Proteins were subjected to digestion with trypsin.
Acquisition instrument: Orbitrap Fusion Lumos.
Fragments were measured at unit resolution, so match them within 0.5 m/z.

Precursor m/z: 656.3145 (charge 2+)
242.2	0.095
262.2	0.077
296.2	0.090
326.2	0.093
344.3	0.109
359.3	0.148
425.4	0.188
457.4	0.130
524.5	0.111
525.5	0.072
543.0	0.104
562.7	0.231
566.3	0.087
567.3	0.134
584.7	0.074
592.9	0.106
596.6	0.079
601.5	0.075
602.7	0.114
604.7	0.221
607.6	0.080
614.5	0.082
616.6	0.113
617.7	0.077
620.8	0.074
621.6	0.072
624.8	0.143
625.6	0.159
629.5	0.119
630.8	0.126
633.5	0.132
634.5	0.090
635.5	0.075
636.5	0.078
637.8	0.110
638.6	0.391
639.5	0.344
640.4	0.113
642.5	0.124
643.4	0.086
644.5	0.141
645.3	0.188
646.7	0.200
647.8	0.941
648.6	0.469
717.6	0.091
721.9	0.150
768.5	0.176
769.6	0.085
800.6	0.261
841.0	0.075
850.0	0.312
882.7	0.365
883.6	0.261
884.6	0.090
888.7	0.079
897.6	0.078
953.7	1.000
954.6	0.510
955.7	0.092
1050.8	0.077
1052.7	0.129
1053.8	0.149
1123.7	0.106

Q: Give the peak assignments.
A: [(262.2, "y2"), (425.4, "y3"), (524.5, "y4"), (768.5, "y6"), (882.7, "y7"), (953.7, "y8"), (1052.7, "y9"), (1123.7, "y10"), (562.7, "y10^2"), (359.3, "b4"), (1050.8, "b10"), (636.5, "y5-17"), (242.2, "b3-18"), (647.8, "parent-18^2"), (769.6, "y6 13C"), (883.6, "y7 13C"), (954.6, "y8 13C")]

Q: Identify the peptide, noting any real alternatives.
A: STAVANDEVYSR (confident, 99%)

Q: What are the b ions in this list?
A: b4 and b10.

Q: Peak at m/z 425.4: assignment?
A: The annotation at m/z 425.4 is y3, which stands for the last 3 residues (YSR), charge 1+.

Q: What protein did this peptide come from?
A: Serine hydroxymethyltransferase (SELMODRAFT_271551, D8SGB5), residues 41 to 52; number of other genes with the same peptide: 1.